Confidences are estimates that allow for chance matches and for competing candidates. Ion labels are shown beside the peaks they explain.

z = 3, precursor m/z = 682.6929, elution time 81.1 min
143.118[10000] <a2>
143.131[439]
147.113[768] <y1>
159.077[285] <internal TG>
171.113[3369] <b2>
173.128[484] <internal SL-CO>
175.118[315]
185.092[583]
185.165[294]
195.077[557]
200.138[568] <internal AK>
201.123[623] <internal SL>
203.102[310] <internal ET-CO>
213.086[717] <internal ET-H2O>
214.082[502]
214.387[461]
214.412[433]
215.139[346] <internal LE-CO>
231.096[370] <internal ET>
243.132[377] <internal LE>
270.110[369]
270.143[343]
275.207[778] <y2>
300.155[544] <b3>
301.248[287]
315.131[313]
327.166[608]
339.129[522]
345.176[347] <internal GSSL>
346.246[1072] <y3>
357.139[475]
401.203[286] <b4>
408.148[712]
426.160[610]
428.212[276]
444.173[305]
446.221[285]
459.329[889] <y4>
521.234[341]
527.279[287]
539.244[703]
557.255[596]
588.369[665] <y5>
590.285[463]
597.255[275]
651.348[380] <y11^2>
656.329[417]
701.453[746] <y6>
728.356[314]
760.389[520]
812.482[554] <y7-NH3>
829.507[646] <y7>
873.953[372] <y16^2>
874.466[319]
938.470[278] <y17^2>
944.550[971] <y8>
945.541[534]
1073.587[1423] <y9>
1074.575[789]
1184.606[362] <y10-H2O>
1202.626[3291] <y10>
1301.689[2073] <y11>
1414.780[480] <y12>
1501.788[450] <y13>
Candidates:
* GLETGSSLVEEDQLELAKK (prob. 99%)
Modified residues: none
Formula: C87H148N22O34
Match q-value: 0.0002
Protein: Phosphoglycerate kinase (PANT1444_LOCUS16923, A0A7S0F4H3)
Position in protein: 269-287
Residues the ladder does not order: G1-L2, G5-S6

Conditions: Recorded for this sample: method: Q Exactive HF. The digestion used trypsin. Fragmented by HCD.